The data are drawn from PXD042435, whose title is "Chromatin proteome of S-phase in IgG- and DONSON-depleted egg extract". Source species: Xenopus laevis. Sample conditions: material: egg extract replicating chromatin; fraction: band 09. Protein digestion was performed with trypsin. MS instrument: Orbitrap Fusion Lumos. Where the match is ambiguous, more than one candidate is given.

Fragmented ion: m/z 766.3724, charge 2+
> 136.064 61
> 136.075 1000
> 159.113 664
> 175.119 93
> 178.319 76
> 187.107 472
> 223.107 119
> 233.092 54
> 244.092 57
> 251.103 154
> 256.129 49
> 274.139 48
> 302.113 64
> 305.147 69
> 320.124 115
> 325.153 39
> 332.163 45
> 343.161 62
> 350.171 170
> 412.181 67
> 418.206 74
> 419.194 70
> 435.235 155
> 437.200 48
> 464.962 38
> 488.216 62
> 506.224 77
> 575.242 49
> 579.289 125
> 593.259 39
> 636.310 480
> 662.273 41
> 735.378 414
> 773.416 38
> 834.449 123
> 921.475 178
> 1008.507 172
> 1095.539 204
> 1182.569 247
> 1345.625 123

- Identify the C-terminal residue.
  Arginine (R)

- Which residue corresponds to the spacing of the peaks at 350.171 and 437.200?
  The gap is 87.029, which matches serine (S), residue mass 87.032.

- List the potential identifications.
  1. SVYSSSSVVGGSPYR, probability 99%

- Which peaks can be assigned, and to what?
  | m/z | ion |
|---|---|
| 136.075 | Y immonium |
| 159.113 | a(2)+ |
| 175.119 | y(1)+ |
| 187.107 | b(2)+ |
| 223.107 | internal-YS-CO |
| 233.092 | internal-YS-H2O |
| 251.103 | internal-YS |
| 256.129 | internal-SSV-H2O |
| 274.139 | internal-SSV |
| 332.163 | b(3)-H2O+ |
| 350.171 | b(3)+ |
| 418.206 | y(3)-NH3+ |
| 419.194 | b(4)-H2O+ |
| 435.235 | y(3)+ |
| 437.200 | b(4)+ |
| 506.224 | b(5)-H2O+ |
| 579.289 | y(5)+ |
| 593.259 | b(6)-H2O+ |
| 636.310 | y(6)+ |
| 735.378 | y(7)+ |
| 834.449 | y(8)+ |
| 921.475 | y(9)+ |
| 1008.507 | y(10)+ |
| 1095.539 | y(11)+ |
| 1182.569 | y(12)+ |
| 1345.625 | y(13)+ |

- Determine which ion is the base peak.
  m/z 136.075 is Y immonium: the immonium ion of tyrosine.

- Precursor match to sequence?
  We calculate m/z 766.3730, so the error is -0.8 ppm.